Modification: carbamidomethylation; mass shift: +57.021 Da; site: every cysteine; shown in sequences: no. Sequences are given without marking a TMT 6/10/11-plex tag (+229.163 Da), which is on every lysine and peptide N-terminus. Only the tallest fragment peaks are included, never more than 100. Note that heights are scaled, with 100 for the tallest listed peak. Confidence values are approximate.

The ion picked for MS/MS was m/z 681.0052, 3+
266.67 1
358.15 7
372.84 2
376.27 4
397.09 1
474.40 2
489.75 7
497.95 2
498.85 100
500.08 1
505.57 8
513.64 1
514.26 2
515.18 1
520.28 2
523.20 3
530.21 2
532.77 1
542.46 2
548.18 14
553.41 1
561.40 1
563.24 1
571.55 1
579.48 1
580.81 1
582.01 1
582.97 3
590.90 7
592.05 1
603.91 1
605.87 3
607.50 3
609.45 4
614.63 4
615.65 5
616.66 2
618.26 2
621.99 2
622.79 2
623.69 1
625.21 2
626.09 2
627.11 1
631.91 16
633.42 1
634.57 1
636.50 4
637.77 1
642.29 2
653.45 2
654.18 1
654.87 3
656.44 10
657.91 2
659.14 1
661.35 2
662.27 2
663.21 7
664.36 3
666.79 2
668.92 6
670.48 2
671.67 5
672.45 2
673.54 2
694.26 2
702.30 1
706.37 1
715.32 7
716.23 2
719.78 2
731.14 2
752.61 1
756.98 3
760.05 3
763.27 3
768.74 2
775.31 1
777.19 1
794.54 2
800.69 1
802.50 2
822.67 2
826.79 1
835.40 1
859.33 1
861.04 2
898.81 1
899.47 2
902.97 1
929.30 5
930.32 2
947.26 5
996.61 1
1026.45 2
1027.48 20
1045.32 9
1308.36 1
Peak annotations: 376.27 (y1), 498.85 (y7^2+), 542.46 (y8^2+), 590.90 (y9^2+), 654.87 (b10-18^2+), 663.21 (b11-98^2+), 694.26 (b4), 715.32 (y4), 716.23 (y4 isotope), 763.27 (b5-98), 947.26 (b7-98), 1027.48 (b7-18), 1045.32 (b7)
First choice: S[Phospho]PSLS[Phospho]PSPPSPLEK 0.80; else S[Phospho]PS[Phospho]LSPSPPSPLEK 0.10; else SPS[Phospho]LS[Phospho]PSPPSPLEK 0.05
Same sequence; the site is what is uncertain.
From protein: Microtubule-associated protein 1B (MAP1B, P46821)

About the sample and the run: The sample originates from Homo sapiens. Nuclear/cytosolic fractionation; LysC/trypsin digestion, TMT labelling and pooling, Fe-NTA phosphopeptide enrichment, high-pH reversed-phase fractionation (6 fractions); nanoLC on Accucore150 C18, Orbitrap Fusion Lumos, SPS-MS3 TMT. The sample: strain: HEK293T; material: cells; extract: phosphopeptide enrichment (Fe-NTA); fraction: 4. Digested with trypsin. The mass spectrometer used was Orbitrap Fusion Lumos, with CID as the fragmentation method. Fragment m/z values are accurate only to about 0.5.